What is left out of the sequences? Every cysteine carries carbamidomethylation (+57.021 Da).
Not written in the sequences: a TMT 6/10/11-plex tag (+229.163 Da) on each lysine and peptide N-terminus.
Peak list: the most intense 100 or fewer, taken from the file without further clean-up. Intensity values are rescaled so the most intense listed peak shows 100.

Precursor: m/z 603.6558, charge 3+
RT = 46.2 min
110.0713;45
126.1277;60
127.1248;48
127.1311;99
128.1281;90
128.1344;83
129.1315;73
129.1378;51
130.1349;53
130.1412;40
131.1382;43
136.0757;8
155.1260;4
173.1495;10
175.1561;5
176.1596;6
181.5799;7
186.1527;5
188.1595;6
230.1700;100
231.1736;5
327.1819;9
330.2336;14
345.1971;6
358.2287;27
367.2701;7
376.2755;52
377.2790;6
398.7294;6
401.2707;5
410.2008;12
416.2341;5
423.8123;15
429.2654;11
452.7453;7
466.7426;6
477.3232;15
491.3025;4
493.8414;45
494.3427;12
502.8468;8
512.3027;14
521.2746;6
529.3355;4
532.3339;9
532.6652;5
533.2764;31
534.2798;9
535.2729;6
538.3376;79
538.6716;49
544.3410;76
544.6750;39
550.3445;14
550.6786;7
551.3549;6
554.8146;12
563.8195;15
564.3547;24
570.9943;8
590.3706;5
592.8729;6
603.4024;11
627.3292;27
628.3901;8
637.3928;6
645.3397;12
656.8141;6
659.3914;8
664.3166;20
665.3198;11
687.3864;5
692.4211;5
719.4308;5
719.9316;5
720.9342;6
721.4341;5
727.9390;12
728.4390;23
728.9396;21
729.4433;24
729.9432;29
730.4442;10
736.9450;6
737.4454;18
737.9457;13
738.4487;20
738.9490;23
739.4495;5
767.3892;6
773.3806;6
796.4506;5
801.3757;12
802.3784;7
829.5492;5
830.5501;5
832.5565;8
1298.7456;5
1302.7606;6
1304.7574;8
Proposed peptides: {"QAT[+79.9663]DAS[+79.9663]IKK": "99%"}
Mods: phosphorylation on T3 and phosphorylation on S6; Elemental formula: C64[13C]12H134N15[15N]3O27P2; Monoisotopic mass: 1807.9455 Da; Precursor error: +0.1 ppm; Bonds covered: 5 of 8; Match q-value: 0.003; Protein: Uncharacterized protein (PF3D7_1115800, Q8IIK7); Observed mass: 1807.946 Da; Order not fixed by the main ion series: T3-S6
Fragment assignments: 230.1700 -> whole tag | 127.1311 -> reporter ion | 128.1281 -> reporter ion | 128.1344 -> reporter ion | 129.1315 -> reporter ion | 126.1277 -> reporter ion | 130.1349 -> reporter ion | 376.2755 -> y1 | 129.1378 -> reporter ion | 127.1248 -> reporter ion | 493.8414 -> y5-H3PO4^2 | 131.1382 -> reporter ion | 130.1412 -> reporter ion | 627.3292 -> b4-H3PO4 | 358.2287 -> b1 | 423.8123 -> y3^2 | 330.2336 -> a1 | 512.3027 -> b3-H3PO4 | 494.3427 -> y5-H3PO4^2+i | 429.2654 -> b2 | 570.9943 -> precursor-H3PO4^3 | 367.2701 -> y2^2 | 377.2790 -> y1+i | 551.3549 -> y6-H3PO4^2 | 231.1736 -> whole tag+i | 401.2707 -> a2

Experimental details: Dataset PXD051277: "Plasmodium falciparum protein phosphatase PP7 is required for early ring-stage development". In terms of species, the sample is from Plasmodium falciparum 3D7. Digestion of the proteins employed trypsin. The mass spectrometer used was Orbitrap Eclipse, with HCD as the fragmentation method.